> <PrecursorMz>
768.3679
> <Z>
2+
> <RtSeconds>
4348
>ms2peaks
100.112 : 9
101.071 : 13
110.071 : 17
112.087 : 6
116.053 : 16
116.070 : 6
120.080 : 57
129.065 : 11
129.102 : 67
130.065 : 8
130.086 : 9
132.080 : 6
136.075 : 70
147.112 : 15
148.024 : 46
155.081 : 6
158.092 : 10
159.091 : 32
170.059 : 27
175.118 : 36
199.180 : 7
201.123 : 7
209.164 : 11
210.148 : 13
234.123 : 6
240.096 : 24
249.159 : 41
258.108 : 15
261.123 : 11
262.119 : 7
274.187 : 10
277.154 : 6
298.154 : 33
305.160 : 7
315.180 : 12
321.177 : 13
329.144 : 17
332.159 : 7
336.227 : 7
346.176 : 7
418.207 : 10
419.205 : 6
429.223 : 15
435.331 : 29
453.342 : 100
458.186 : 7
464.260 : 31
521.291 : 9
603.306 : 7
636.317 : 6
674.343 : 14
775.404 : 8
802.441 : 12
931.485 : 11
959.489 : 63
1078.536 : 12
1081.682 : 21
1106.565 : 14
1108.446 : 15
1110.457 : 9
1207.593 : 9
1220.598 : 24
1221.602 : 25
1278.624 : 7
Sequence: [Acetyl]-SQAEFEKAAEEVR
Assignment confidence: confident, 99%
PTMs: acetylation on the N-terminus
Chemical formula: C65H102N18O25
Monoisotopic mass: 1534.7264 Da
Precursor mass error: -3.3 ppm
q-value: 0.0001
Precursor neutral mass: 1534.721 Da
Order not shown by the fragments: S1-Q2, A9-E11
What each peak is:
* 101.071 = imm(Q)
* 112.087 = imm(R-NH3)
* 120.080 = imm(F)
* 158.092 = y1-NH3
* 175.118 = y1
* 240.096 = b2-H2O
* 258.108 = b2
* 274.187 = y2
* 329.144 = b3
* 458.186 = b4
* 603.306 = y5
* 674.343 = y6
* 802.441 = y7
* 931.485 = y8
* 1078.536 = y9
* 1207.593 = y10
* 1278.624 = y11
Further peaks fit a co-eluting peptide: WKNFPSPVDAAFR/2 at m/z 767.89, with b2 315.180, b3 429.223, y4 464.260, y7 775.404, y9 959.489, y10 1106.565, y11 1220.598

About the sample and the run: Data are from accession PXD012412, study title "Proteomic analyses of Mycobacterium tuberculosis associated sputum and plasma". The study's record names Mycobacterium tuberculosis and Homo sapiens. Conditions of this sample: extract: FASP tryptic digest. The digestion used trypsin. Measured on Q Exactive (HCD).